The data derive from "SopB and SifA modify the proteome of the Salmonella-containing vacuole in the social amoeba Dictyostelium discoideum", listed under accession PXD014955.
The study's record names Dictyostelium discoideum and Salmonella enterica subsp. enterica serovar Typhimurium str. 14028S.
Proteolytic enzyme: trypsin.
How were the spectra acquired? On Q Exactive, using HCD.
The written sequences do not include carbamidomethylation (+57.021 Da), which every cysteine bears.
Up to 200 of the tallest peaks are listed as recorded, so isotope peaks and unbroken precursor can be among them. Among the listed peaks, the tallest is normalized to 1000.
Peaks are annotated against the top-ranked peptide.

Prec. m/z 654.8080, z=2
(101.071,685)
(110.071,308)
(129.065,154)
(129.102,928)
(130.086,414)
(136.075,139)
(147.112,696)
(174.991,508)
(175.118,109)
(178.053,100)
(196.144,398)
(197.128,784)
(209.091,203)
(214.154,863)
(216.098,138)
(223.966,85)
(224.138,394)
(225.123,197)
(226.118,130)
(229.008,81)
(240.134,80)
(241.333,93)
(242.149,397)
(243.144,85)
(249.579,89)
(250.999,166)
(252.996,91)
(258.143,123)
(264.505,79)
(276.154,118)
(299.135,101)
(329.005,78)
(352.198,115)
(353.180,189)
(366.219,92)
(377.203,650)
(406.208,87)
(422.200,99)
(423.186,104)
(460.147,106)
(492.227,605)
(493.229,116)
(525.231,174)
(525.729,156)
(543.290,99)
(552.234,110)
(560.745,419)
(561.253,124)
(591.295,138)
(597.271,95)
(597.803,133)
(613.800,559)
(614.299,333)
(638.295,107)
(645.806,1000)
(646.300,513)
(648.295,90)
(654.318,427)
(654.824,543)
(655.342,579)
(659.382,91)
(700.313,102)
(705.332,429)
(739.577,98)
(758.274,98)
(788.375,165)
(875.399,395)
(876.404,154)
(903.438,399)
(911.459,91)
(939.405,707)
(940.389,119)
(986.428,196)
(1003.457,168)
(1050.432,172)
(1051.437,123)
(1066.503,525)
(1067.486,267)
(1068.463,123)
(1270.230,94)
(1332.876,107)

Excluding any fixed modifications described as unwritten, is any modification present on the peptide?
Yes. Reportable: oxidation on M5.

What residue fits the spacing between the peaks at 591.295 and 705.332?
The residue matching the gap of 114.037 is asparagine (N), residue mass 114.043.

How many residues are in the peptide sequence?
Number of residues: 11.

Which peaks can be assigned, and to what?
645.806 parent-H2O++ | 129.102 y1-H2O+ | 214.154 a2+ | 939.405 y8+ | 147.112 y1+ | 101.071 a1+ | 377.203 y3+ | 492.227 y4+ | 705.332 y6+ | 654.318 b6-CH4SO+ | 130.086 y1-NH3+ | 242.149 b2+ | 224.138 b2-H2O+ | 225.123 b2-NH3+ | 525.231 y9-H2O++ | 1050.432 y9-NH3+ | 788.375 y7-CH4SO+ | 525.729 y9-H2O++ 13C | 216.098 internal QS | 591.295 y5+ | 258.143 y2-H2O+ | 1051.437 y9-NH3+ 13C | 276.154 y2+ | 493.229 y4+ 13C | 352.198 b3-H2O+ | 700.313 b6-H2O+

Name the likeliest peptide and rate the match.
QLQSM[Oxidation]NVDTEK
Certainty: 99%
Alternative assignments: none in contention

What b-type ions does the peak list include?
b2.